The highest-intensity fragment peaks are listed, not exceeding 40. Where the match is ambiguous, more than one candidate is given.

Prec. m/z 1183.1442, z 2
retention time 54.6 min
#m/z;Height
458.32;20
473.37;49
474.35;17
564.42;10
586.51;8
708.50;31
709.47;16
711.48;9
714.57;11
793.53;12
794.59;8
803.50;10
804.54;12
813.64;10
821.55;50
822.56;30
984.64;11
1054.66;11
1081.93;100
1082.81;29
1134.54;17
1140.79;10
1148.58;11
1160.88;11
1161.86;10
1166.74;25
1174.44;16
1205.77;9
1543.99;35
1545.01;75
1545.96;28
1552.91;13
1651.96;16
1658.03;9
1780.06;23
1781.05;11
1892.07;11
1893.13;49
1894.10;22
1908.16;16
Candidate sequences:
1. [TMT6plex]-LN[Deamidated]YSLPTGQ[Deamidated]SMEVQLPK[TMT6plex] (confidence 90%)
Chemical formula: C100[13C]8H175N21[15N]2O33S | Theoretical neutral mass: 2364.2652 Da | Explained intensity: 67% | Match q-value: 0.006 | Observed mass: 2364.274 Da | Order not fixed by the main ion series: L1-N2, Y3-S4, P6-Q9, S10-E12, P16-K17
Interpreted peaks:
1545.01  y(12)
821.55  b(5)
473.37  y(2)
1893.13  b(15)
708.50  b(4)
822.56  b(5) isotope
1545.96  y(12) isotope
1780.06  b(14)
1894.10  b(15) isotope
458.32  b(2)
474.35  y(2) isotope
1908.16  y(15)
1174.44  precursor-18^2
1651.96  b(13)
709.47  b(4) isotope
1552.91  b(12)
793.53  a(5)
804.54  b(5)-17
1781.05  b(14) isotope
714.57  y(4)
1160.88  y(8)
803.50  b(5)-18
1161.86  y(8) isotope
813.64  y(5)
1205.77  b(9)
1658.03  y(13)
586.51  y(3)

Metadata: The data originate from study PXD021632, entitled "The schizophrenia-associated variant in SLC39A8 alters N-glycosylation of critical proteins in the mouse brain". The enzyme used for digestion was trypsin. Setup: Orbitrap Fusion Lumos, CID. Expect fragment mass errors of up to 0.5 m/z.